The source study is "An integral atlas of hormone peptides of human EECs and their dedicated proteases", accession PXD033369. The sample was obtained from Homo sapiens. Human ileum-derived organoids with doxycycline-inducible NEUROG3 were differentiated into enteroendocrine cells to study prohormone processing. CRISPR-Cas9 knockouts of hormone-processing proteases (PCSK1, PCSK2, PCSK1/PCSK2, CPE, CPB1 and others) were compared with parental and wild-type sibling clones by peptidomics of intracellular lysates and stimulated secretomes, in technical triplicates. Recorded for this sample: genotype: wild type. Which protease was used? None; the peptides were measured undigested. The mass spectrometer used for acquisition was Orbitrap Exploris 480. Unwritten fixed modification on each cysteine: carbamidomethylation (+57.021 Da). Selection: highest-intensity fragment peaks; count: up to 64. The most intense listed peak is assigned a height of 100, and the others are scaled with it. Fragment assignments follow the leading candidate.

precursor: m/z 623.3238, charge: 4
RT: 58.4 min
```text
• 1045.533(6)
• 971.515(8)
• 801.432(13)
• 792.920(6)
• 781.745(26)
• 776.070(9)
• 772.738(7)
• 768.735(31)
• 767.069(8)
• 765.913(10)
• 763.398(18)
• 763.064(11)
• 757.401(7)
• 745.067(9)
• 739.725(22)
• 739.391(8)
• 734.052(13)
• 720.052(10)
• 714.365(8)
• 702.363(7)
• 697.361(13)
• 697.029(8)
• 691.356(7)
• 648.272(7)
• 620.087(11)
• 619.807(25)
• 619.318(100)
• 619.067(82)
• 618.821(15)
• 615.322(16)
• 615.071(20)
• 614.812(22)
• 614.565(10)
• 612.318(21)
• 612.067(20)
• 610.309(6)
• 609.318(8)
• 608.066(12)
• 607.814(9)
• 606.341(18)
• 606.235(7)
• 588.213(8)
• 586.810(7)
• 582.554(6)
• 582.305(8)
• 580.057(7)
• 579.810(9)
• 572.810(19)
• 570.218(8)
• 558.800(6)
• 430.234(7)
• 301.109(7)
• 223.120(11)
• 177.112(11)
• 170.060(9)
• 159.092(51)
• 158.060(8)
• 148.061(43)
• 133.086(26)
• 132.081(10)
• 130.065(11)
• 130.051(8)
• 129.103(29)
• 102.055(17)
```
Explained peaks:
y1	148.06
y7++	430.23
y13++	765.91
y14++	801.43
y18+++	697.03
y19+++	739.73
y20+++	768.74
b18+++	720.05
b20+++	781.75
y1-H2O	130.05
y13-NH3++	757.40
y14-NH3++	792.92
precursor-H2O++++	618.82
precursor-NH3++++	619.07
immonium E	102.06
immonium W	159.09
precursor-NH3++++ isotope	619.32
y18+++ isotope	697.36
Best hit: WSKMDQLAKELTAEKRLEGQE
Est. probability: 0.90
Lower-ranked matches: none
Theoretical neutral mass: 2489.2584 Da
Precursor mass error: +3.1 ppm
Matched intensity: 47%
Bond coverage: 8 of 20
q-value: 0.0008
Measured neutral mass: 2489.266 Da